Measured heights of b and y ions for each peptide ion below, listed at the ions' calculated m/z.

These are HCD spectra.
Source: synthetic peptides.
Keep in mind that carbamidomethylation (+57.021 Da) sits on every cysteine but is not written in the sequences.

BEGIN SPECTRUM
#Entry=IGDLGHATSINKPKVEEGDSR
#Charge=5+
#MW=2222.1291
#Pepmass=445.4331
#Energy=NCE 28
171.1128:57 "b2", 175.1190:32 "y1", 189.0926:10 "y3^2",
217.6033:9 "y4^2", 262.1510:999 "y2", 286.1397:49 "b3",
297.1557:28 "b6^2", 339.5051:11 "y9^3", 346.6459:6 "y6^2",
377.1779:75 "y3", 382.2034:13 "y10^3", 383.1981:5 "b8^2",
396.1801:13 "y7^2", 420.2177:64 "y11^3", 426.7141:23 "b9^2",
434.1994:305 "y4", 457.9124:23 "y12^3", 460.2276:64 "y8^2",
483.2562:6 "b10^2", 486.9231:25 "y13^3", 508.7540:690 "y9^2",
520.6057:46 "y14^3", 540.2776:10 "b11^2", 544.2847:110 "y15^3",
563.2420:262 "y5", 572.8015:141 "y10^2", 589.9710:209 "y16^3",
593.3042:11 "b6", 608.9781:399 "y17^3", 629.8229:299 "y11^2",
646.6729:241 "y18^3", 652.8515:7 "b13^2", 685.0151:30 "y19^3",
686.3650:57 "y12^2", 692.2845:164 "y6", 729.8810:94 "y13^2",
765.3890:18 "b8", 780.4048:101 "y14^2", 791.3530:152 "y7",
815.9234:136 "y15^2", 852.4210:71 "b9", 884.4528:10 "y16^2",
919.4479:30 "y8", 1016.5007:131 "y9"
END SPECTRUM

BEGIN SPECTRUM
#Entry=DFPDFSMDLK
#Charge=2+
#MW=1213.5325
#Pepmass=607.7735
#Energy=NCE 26
147.1128:11 "y1", 260.1969:70 "y2", 263.1026:76 "b2",
360.1554:11 "b3", 375.2238:8 "y3", 475.1823:4 "b4",
476.7259:999 "y8^2", 506.2643:8 "y4", 550.2601:14 "y9^2",
593.2963:26 "y5", 622.2507:2 "b5", 740.3647:57 "y6",
855.3917:68 "y7", 952.4445:344 "y8"
END SPECTRUM

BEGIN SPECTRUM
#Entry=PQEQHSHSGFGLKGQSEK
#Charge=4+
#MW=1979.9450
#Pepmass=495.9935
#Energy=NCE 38
147.1128:619 "y1", 226.1186:466 "b2", 276.1554:95 "y2",
310.6430:95 "b5^2", 338.6848:177 "y6^2", 355.1612:183 "b3",
363.1874:421 "y3", 423.7376:163 "y8^2", 483.2198:206 "b4",
494.7152:131 "b9^2", 548.2675:999 "y5", 568.2494:109 "b10^2",
569.2986:222 "y11^2", 585.9518:95 "y16^3", 596.7601:427 "b11^2",
637.8280:217 "y12^2", 676.3624:455 "y6", 681.3441:177 "y13^2",
846.4680:189 "y8"
END SPECTRUM

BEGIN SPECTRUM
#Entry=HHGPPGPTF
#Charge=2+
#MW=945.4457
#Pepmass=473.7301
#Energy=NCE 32
166.0863:377 "y1", 215.1033:51 "b4^2", 263.6297:47 "b5^2",
275.1251:452 "b2", 292.1404:221 "b6^2", 332.1466:136 "b3",
340.6668:111 "b7^2", 364.1867:139 "y3", 391.1906:79 "b8^2",
429.1993:63 "b4", 518.2609:97 "y5", 526.2521:117 "b5",
583.2736:999 "b6", 615.3137:49 "y6", 781.3740:67 "b8"
END SPECTRUM

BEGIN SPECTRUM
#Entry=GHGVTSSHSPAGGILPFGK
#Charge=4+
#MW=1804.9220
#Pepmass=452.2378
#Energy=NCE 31
147.1128:75 "y1", 195.0876:213 "b2", 204.1343:275 "y2",
224.6314:260 "y4^2", 252.1091:72 "b3", 281.1734:57 "y5^2",
351.2027:233 "y3", 425.6937:224 "b9^2", 448.2554:999 "y4",
452.2252:131 "b5", 474.2201:20 "b10^2", 509.7387:78 "b11^2",
538.2494:125 "b12^2", 539.2573:16 "b6", 561.3395:188 "y5",
566.7601:971 "b13^2", 623.3022:210 "b14^2", 763.3482:14 "b8",
850.3802:123 "b9", 1132.5131:115 "b13"
END SPECTRUM

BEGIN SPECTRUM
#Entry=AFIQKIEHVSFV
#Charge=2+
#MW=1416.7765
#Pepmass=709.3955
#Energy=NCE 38
118.0863:80 "y1", 219.1128:999 "b2", 265.1547:226 "y2",
332.1969:212 "b3", 352.1867:38 "y3", 451.2551:49 "y4",
460.2554:54 "b4", 484.2716:310 "b8^2", 533.8058:42 "b9^2",
577.3218:49 "b10^2", 588.3140:141 "y5", 701.4344:120 "b6",
830.4771:264 "b7", 958.5356:112 "y8", 967.5359:163 "b8",
1066.6044:37 "b9", 1086.5942:35 "y9", 1199.6783:32 "y10"
END SPECTRUM

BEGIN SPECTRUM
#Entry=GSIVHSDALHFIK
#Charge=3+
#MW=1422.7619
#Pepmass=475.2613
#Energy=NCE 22
145.0608:128 "b2", 147.1128:104 "y1", 258.1448:104 "b3",
260.1969:33 "y2", 272.6657:136 "y4^2", 329.2078:63 "y5^2",
348.6692:13 "b7^2", 357.2133:59 "b4", 364.7263:203 "y6^2",
384.1878:20 "b8^2", 407.2653:97 "y3", 422.2398:11 "y7^2",
440.7298:13 "b9^2", 465.7558:183 "y8^2", 494.2722:48 "b5",
509.2592:126 "b10^2", 534.2853:951 "y9^2", 544.3242:182 "y4",
581.3042:9 "b6", 582.7935:166 "b11^2", 583.8195:999 "y10^2",
639.3355:129 "b12^2", 640.3615:593 "y11^2", 657.4083:36 "y5",
683.8775:23 "y12^2", 696.3311:90 "b7", 728.4454:29 "y6",
767.3682:95 "b8", 843.4723:21 "y7", 880.4523:51 "b9",
930.5043:94 "y8", 1067.5632:9 "y9"
END SPECTRUM

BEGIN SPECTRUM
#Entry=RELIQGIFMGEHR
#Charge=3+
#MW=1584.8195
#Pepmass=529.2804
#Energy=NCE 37
156.5926:32 "y2^2", 175.1190:540 "y1", 256.6632:54 "b4^2",
286.1510:54 "b2", 312.1779:326 "y2", 315.1448:28 "y5^2",
320.6925:82 "b5^2", 349.2032:54 "b6^2", 388.6790:30 "y6^2",
399.2350:228 "b3", 441.2205:35 "y3", 498.2419:599 "y4",
512.3191:433 "b4", 573.3104:235 "b10^2", 629.2824:527 "y5",
640.3777:151 "b5", 697.3992:999 "b6", 776.3508:688 "y6",
810.4832:293 "b7", 889.4349:26 "y7", 946.4564:103 "y8",
957.5516:49 "b8"
END SPECTRUM

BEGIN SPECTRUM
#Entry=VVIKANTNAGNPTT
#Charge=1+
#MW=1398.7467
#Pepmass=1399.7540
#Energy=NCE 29
199.1441:46 "b2", 312.2282:40 "b3", 318.1660:60 "y3",
432.2089:26 "y4", 511.3603:139 "b5", 625.4032:136 "b6",
726.4509:109 "b7", 840.4938:94 "b8", 889.4010:44 "y9",
911.5309:194 "b9", 960.4381:52 "y10", 968.5524:108 "b10",
1082.5953:999 "b11", 1088.5331:138 "y11", 1179.6481:54 "b12",
1201.6172:73 "y12", 1280.6957:130 "b13"
END SPECTRUM

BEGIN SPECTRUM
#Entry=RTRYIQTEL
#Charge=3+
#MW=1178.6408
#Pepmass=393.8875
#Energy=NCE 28
132.1019:336 "y1", 207.6322:24 "b3^2", 289.1639:41 "b4^2",
345.7059:195 "b5^2", 409.7352:348 "b6^2", 414.2572:36 "b3",
460.2591:383 "b7^2", 524.7803:999 "b8^2", 690.4045:13 "b5"
END SPECTRUM

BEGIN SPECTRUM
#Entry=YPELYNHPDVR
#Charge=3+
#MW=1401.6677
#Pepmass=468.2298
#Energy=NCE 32
175.1190:109 "y1", 195.1108:2 "y3^2", 243.6372:180 "y4^2",
261.1234:76 "b2", 274.1874:999 "y2", 312.1666:65 "y5^2",
369.1881:63 "y6^2", 389.2143:64 "y3", 390.1660:44 "b3",
450.7198:113 "y7^2", 486.2671:463 "y4", 503.2500:48 "b4",
507.2618:203 "y8^2", 571.7831:177 "y9^2", 620.3094:155 "y10^2",
623.3260:131 "y5", 737.3689:123 "y6", 780.3563:12 "b6",
900.4323:103 "y7", 917.4152:3 "b7", 1013.5163:50 "y8",
1142.5588:24 "y9"
END SPECTRUM

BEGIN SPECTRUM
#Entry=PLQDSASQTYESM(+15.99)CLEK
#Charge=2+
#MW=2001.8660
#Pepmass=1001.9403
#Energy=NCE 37
147.1128:305 "y1", 211.1441:999 "b2", 276.1554:310 "y2",
339.2027:814 "b3", 454.2296:639 "b4", 541.2617:146 "b5",
549.2701:512 "y4", 696.2945:148 "y11^2", 696.3055:148 "y5",
783.3375:340 "y6", 912.3801:185 "y7", 1391.5818:161 "y11"
END SPECTRUM